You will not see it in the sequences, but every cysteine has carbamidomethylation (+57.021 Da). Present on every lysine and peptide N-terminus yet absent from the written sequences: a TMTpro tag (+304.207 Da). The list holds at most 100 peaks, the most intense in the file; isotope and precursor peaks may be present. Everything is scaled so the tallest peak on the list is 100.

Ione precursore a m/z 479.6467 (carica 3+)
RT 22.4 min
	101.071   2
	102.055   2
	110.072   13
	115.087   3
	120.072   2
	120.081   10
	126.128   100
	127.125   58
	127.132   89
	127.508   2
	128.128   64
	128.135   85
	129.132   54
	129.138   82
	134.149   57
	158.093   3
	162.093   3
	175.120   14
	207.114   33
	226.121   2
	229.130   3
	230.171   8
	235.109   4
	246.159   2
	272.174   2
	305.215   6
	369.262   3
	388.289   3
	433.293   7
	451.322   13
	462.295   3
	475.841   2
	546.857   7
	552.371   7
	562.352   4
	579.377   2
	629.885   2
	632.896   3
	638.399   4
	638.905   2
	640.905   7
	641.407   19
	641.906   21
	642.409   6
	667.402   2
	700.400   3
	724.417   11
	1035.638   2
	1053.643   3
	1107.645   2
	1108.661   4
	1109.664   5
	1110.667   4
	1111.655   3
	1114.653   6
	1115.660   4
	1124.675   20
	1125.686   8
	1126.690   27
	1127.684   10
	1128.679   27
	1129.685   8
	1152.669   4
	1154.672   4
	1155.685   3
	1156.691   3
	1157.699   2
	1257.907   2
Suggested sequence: KQINVAR 0.90
Modified residues: only the fixed ones
Formula: C51[13C]14H115N15[15N]4O16
Theoretical neutral mass: 1435.9120 Da
Explained intensity: 65%
Source protein: Prolow-density lipoprotein receptor-related protein 1 (Lrp1, Q91ZX7)
Location: 1683-1689
Observed mass: 1435.918 Da
Fragment ions: y1 +R (175.120), y2 +A (246.159), b1++ +K (369.262), b2++ +Q (433.293), b4++ +IN (546.857), y1-NH3 (158.093), y2-NH3 (229.130), immonium Q (101.071), tag ion (305.215), reporter ion (126.128), reporter ion (127.125), reporter ion (127.132), reporter ion (128.128), reporter ion (128.135), reporter ion (129.132), reporter ion (129.138), reporter ion (134.149)

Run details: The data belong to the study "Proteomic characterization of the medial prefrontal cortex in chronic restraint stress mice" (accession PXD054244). The biological material was derived from Mus musculus. Conditions of this sample: material: medial prefrontal cortex. Digestion protease: trypsin. Run on Orbitrap Fusion Lumos.